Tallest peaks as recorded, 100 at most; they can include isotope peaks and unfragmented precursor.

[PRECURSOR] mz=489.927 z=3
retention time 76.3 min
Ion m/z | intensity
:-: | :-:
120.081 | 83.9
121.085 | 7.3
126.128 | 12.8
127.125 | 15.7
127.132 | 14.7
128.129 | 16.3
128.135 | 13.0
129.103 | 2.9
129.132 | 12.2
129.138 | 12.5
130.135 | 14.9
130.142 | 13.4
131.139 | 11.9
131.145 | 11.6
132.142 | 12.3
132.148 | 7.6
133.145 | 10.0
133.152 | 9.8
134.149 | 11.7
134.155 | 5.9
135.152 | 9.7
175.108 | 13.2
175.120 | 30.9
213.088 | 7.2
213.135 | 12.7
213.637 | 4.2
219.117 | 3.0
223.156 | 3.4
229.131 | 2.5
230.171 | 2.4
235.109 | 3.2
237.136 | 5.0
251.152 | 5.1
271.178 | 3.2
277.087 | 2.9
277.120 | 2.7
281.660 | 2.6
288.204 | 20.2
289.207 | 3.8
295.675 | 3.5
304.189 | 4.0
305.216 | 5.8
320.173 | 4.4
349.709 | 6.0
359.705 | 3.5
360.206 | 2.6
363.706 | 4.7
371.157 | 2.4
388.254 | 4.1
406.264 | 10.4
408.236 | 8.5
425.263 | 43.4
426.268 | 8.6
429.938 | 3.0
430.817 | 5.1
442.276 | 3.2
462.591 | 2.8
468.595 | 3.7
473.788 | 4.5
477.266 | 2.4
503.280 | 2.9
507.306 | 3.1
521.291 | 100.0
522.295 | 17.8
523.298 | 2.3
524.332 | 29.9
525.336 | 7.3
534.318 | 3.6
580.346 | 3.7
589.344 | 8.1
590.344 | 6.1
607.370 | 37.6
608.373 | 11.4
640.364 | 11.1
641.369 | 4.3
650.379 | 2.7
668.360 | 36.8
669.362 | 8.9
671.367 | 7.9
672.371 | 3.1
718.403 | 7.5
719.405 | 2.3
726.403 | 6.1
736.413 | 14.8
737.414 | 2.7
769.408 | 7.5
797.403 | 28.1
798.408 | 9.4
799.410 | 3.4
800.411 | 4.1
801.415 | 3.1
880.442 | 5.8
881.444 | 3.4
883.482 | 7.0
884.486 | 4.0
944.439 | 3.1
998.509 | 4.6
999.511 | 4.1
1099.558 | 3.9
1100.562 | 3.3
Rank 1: (+304.21)-TDFEM(+15.99)VHLR, probability 99%
Calculated mass: 1466.7512 Da; From protein: Rab3 GTPase-activating protein catalytic subunit (Rab3gap1, Q80UJ7); Location: 188-196; Observed mass: 1466.759 Da
Peaks accounted for: F immonium (120.081), F immonium isotope (121.085), tag reporter (126.128), tag reporter (127.125), tag reporter (127.132), tag reporter (128.129), tag reporter (128.135), tag reporter (129.132), tag reporter (129.138), tag reporter (130.135), tag reporter (130.142), tag reporter (131.139), tag reporter (131.145), tag reporter (132.142), tag reporter (132.148), tag reporter (133.145), tag reporter (133.152), tag reporter (134.149), tag reporter (134.155), tag reporter (135.152), y1 (175.120), y3++ (213.135), y3++ isotope (213.637), int. HL-CO (223.156), int. VH (237.136), int. HL (251.152), y2-NH3 (271.178), int. EM(+15.99) (277.087), int. FE (277.120), y2 (288.204), y2 isotope (289.207), cleaved tag (305.216), b1 (406.264), y3-NH3 (408.236), y3 (425.263), y3 isotope (426.268), precursor-CH4SO+++ (468.595), b2-H2O (503.280), y4-NH3 (507.306), b2 (521.291), b2 isotope (522.295), b2 2nd isotope (523.298), y4 (524.332), y4 isotope (525.336), y5-CH4SO (607.370), y5-CH4SO isotope (608.373), a3 (640.364), a3 isotope (641.369), b3 (668.360), b3 isotope (669.362), y5 (671.367), y5 isotope (672.371), y6-CH4SO (736.413), y6-CH4SO isotope (737.414), a4 (769.408), b4 (797.403), b4 isotope (798.408), b4 2nd isotope (799.410), y6 (800.411), y6 isotope (801.415), b5-CH4SO (880.442), b5-CH4SO isotope (881.444), y7-CH4SO (883.482), y7-CH4SO isotope (884.486), b5 (944.439), y8-CH4SO (998.509), y8-CH4SO isotope (999.511)

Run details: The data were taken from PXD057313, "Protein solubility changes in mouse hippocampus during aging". The sample originates from Mus musculus. Hippocampal tissue fractions run on short gels, in-gel trypsin digestion, TMT18-plex labelling, pooled, basic pH RP fractionation, nano C18 90 min gradient LC-MS/MS on Orbitrap Exploris 480, data-dependent HCD. Sample details: run type: fraction series; material: hippocampus; fraction: 40. The proteins had been digested by trypsin. Acquisition details: instrument Orbitrap Exploris 480, fragmentation HCD.